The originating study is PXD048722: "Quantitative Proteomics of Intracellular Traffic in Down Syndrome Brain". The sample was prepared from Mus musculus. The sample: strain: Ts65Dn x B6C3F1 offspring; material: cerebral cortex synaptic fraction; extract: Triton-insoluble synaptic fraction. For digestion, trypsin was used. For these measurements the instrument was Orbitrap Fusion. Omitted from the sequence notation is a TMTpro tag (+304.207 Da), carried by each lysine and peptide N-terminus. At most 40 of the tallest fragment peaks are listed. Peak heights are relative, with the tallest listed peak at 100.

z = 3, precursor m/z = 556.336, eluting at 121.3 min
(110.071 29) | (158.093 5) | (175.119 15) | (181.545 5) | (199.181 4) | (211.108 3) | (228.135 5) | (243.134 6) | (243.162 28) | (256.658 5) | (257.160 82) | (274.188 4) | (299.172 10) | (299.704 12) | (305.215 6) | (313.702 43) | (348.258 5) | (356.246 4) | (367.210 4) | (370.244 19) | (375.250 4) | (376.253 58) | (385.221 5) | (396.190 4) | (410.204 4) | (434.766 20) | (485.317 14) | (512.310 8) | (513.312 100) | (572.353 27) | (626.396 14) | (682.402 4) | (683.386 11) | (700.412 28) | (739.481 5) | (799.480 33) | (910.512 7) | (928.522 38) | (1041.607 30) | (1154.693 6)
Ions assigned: y1 at 175.119 | y2 at 274.188 | y5 at 572.353 | y6 at 700.412 | y7 at 799.480 | y8 at 928.522 | y9 at 1041.607 | y10 at 1154.693 | b1 at 376.253 | b2 at 513.312 | b2++ at 257.160 | b3 at 626.396 | b3++ at 313.702 | b4 at 739.481 | b4++ at 370.244 | b5++ at 434.766 | y1-NH3 at 158.093 | y3-NH3 at 385.221 | y6-NH3 at 683.386 | y8-H2O at 910.512 | a1 at 348.258 | a2 at 485.317 | int VQ at 228.135 | int LE at 243.134 | int QGL at 299.172 | imm. H at 110.071 | intact tag at 305.215
First choice: AHLLEVQGLQVR
Est. probability: 99%
Not ruled out: none close
PTMs: only the fixed ones
Formula: C68[13C]7H128N20[15N]2O20
Monoisotopic mass: 1665.9851 Da
Share of listed intensity explained: 88%
Cleavages seen: 9 of 11
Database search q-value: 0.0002
Protein match: Neurabin-1 (Ppp1r9a, H3BJD6)
Location: 799-810
Taxon: Mus musculus
Residues whose order the peaks leave open: G8-Q10